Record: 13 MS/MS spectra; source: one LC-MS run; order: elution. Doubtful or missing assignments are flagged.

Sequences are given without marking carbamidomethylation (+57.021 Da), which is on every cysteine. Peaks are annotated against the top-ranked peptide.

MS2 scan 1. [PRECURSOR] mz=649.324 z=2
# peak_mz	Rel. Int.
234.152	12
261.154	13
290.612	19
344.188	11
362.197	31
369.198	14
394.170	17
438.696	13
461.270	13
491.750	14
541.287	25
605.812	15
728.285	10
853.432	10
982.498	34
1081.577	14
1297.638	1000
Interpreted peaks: none
Suggested sequence: no reliable match

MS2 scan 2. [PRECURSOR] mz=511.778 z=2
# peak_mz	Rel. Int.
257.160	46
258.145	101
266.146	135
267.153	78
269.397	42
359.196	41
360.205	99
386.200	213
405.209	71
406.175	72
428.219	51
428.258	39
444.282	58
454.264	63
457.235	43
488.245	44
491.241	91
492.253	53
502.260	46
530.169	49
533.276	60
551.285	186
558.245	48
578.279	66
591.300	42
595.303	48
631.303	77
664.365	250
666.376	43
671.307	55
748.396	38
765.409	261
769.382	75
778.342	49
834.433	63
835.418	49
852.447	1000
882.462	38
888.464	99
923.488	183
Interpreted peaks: {"b3": 258.15, "b4": 405.21, "y6-NH3": 748.40, "y6": 765.41, "y7-H2O": 834.43, "y7-NH3": 835.42, "y7": 852.45}
Suggested sequence: GISFIDDKK
Certainty: 0.35
Close rivals: none of these, 0.65

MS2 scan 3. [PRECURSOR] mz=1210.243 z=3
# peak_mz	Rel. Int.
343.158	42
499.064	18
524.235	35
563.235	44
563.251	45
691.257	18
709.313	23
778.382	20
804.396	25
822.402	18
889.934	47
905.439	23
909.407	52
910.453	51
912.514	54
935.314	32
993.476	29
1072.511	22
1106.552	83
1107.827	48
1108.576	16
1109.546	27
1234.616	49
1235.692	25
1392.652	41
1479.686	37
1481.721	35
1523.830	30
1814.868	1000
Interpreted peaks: none
Suggested sequence: no confident match

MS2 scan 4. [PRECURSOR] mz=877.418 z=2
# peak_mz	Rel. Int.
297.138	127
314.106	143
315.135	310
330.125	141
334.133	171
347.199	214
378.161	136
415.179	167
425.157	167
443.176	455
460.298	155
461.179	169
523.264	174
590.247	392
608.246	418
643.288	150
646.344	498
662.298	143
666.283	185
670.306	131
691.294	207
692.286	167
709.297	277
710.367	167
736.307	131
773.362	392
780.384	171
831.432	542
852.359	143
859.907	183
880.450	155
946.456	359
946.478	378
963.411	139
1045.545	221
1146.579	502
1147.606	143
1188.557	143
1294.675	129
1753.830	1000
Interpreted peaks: none
Suggested sequence: not identified

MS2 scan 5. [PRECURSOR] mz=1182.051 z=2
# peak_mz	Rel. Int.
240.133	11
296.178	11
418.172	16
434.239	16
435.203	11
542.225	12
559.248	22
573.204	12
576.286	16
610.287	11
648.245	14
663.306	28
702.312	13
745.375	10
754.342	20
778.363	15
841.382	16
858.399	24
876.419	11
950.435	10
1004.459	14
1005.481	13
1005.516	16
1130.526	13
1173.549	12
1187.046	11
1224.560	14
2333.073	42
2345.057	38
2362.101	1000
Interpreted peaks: none
Suggested sequence: none found

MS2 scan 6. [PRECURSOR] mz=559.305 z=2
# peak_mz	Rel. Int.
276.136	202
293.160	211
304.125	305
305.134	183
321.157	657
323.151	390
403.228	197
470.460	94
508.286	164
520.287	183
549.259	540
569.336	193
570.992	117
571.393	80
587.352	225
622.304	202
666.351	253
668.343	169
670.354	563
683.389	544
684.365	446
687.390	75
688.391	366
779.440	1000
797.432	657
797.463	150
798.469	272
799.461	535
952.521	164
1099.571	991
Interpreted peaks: {"b3-H2O": 304.13, "b5": 549.26, "y5": 569.34, "y6-NH3": 666.35, "y6": 683.39, "y7-NH3": 779.44}
Suggested sequence: YTGLNLTAHK
Certainty: 0.60
Close rivals: none of these, 0.40

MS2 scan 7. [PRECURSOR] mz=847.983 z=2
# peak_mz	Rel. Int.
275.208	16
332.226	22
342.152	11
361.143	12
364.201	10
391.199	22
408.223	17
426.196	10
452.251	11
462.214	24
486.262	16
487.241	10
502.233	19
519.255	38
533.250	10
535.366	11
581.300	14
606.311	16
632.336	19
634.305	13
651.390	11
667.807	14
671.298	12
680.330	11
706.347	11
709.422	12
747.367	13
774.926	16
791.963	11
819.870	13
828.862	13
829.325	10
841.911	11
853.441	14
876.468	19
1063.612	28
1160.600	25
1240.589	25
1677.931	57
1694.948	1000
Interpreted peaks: {"y5-NH3": 502.23, "y5": 519.26, "y6": 632.34, "b15 2+": 774.93, "b10": 1063.61}
Suggested sequence: VIVPVFGHTIINSNGK
Certainty: 0.45
Close rivals: none of these, 0.55

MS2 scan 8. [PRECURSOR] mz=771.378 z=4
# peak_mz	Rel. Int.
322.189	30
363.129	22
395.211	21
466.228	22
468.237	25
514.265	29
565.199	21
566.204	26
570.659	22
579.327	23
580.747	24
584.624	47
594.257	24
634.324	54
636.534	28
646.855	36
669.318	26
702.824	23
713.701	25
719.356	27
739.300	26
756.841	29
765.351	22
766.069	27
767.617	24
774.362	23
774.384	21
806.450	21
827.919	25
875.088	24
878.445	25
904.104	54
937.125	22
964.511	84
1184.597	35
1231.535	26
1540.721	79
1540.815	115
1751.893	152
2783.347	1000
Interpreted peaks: none
Suggested sequence: no peptide assigned

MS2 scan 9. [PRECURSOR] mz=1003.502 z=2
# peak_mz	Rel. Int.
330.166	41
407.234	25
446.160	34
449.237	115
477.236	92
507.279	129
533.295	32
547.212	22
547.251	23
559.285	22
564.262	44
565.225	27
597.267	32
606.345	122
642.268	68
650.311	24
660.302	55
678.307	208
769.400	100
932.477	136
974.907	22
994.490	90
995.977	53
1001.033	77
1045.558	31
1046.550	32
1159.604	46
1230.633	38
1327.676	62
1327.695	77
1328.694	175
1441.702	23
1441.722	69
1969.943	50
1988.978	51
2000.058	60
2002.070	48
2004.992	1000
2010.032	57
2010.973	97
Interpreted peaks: none
Suggested sequence: unknown
Some peaks fit a peptide that may have been co-isolated: ITDFSNPANIYYVTTASK, 2+, precursor 1003.00. Ions: b3 330.17, b4 477.24, y5 507.28, y6 606.35, b6 678.31, y8 932.48, y9 1045.56, y10 1159.60, y11 1230.63, y12 1327.70

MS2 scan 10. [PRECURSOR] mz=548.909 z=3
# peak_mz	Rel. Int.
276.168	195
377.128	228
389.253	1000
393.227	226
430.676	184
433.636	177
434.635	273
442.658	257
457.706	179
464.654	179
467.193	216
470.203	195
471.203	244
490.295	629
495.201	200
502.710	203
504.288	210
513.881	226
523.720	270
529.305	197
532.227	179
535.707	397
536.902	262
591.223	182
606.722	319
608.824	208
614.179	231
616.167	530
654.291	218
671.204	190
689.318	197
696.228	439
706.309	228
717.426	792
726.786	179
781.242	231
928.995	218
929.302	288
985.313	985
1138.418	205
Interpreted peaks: none
Suggested sequence: no confident match

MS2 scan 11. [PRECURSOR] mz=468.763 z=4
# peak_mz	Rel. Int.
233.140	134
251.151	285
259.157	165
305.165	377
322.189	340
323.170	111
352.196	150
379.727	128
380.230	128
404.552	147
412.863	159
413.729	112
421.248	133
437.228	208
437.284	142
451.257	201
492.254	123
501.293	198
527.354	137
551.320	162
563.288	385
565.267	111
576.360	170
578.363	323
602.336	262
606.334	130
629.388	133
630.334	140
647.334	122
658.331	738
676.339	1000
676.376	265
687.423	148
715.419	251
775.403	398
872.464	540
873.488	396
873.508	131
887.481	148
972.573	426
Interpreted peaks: none
Suggested sequence: unknown

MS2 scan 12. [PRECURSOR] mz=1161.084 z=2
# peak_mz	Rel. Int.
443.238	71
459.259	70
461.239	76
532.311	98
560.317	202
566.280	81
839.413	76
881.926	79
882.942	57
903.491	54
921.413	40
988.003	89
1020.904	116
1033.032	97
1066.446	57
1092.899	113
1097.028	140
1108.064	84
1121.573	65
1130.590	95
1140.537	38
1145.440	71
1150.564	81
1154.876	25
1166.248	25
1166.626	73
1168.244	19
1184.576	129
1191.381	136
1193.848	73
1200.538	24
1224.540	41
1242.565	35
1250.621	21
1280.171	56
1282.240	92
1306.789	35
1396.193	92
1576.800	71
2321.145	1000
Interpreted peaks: none
Suggested sequence: no reliable match

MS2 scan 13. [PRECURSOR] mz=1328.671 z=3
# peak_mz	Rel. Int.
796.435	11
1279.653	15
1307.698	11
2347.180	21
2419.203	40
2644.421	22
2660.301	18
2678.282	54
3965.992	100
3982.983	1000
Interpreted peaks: none
Suggested sequence: not identified

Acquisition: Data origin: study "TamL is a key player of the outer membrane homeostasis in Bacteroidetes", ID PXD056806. Organism: Flavobacterium johnsoniae. Recorded for this sample: medium: CYE medium. Proteins were cut into peptides with trypsin. Instrument | timsTOF Pro.